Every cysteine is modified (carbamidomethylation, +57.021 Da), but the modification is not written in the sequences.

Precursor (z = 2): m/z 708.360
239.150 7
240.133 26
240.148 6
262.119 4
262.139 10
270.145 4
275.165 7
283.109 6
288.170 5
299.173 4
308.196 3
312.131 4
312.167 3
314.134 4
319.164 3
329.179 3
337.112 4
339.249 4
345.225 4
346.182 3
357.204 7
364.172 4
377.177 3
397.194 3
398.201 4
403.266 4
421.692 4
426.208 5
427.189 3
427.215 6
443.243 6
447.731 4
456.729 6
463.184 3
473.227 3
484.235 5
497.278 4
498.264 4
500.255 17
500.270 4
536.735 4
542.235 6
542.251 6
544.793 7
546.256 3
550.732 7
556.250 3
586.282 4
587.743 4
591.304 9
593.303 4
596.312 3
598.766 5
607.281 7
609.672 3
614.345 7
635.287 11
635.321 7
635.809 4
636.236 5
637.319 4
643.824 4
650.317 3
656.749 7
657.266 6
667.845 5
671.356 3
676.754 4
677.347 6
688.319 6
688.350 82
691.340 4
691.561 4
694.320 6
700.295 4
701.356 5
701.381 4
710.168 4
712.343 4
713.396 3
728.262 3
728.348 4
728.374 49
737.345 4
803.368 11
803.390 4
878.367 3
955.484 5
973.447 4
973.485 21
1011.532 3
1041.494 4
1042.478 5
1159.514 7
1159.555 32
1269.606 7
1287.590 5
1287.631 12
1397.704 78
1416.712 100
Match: KQWGLDPSELDK
P(correct): 99%
Elemental formula: C63H98N16O21
Theoretical neutral mass: 1414.7092 Da
Matched intensity: 39%
Cleavages seen: 11 of 11
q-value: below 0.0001
Source protein: UDP-galactopyranose mutase (CCNA_00465, A0A0H3C4Q9)
Protein's organism: Caulobacter vibrioides
Peak annotations:
688.350: y6
728.374: b6
1159.555: y10
240.133: b2-NH3
973.485: y9
500.255: b4
1287.631: y11
803.368: y7
262.139: y2
591.304: y5
239.150: b2-H2O
635.321: b11++
1269.606: b11
427.215: internal-PSEL
456.729: b8++
443.243: b3
955.484: y9-H2O
426.208: b3-NH3
447.731: b8-H2O++
1041.494: b9
635.809: y11-NH3++
314.134: internal-PSE
596.312: b5-NH3

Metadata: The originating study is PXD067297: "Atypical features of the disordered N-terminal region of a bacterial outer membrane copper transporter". The sample comes from Caulobacter vibrioides NA1000. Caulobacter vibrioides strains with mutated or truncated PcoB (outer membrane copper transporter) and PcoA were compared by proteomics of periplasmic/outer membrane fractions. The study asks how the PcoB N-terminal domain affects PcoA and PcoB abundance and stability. Experimental condition: strain: NA1000; medium: PYE. Digest: trypsin. Recorded on timsTOF Pro.